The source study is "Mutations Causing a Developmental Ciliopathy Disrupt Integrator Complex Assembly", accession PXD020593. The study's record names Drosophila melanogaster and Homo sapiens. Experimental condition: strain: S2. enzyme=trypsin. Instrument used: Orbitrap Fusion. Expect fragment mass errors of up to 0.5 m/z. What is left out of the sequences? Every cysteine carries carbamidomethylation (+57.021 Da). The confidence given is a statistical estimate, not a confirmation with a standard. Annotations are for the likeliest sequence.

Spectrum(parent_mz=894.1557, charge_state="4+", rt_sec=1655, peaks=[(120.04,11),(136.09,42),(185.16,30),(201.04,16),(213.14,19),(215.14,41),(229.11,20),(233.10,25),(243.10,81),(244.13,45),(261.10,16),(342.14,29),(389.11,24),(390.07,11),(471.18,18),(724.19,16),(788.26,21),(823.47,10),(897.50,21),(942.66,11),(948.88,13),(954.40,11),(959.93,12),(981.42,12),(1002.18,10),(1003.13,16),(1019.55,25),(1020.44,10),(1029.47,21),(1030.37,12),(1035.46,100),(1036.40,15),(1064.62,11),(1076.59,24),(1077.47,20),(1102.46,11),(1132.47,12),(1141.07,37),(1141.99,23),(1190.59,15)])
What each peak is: y2 244.13; y6 788.26; y14++ 897.50; y17++ 1076.59; y18++ 1141.07; y19++ 1190.59; y25+++ 1035.46; b2 243.10; b3 342.14; b4 471.18; a2 215.14; y18-NH3++ or y18-H2O++ 1132.47; imm F 120.04; imm Y 136.09
Likeliest peptide: IEVEPYQGYDVEDNEFRPYEAELDEYHPK
Certainty: 90%
Formula: C161H225N37O56
Calculated monoisotopic mass: 3572.5896 Da
Share of listed intensity explained: 54%
Backbone bonds with an ion: 9 of 28
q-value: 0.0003
Protein: Protein split ends (spen, Q8SX83)
Residues: 625-653
Protein's organism: Drosophila melanogaster
Measured neutral mass: 3572.594 Da
Order not fixed by the main ion series: I1-E2, P5-D10, D13-E15, F16-L23, D24-H27, P28-K29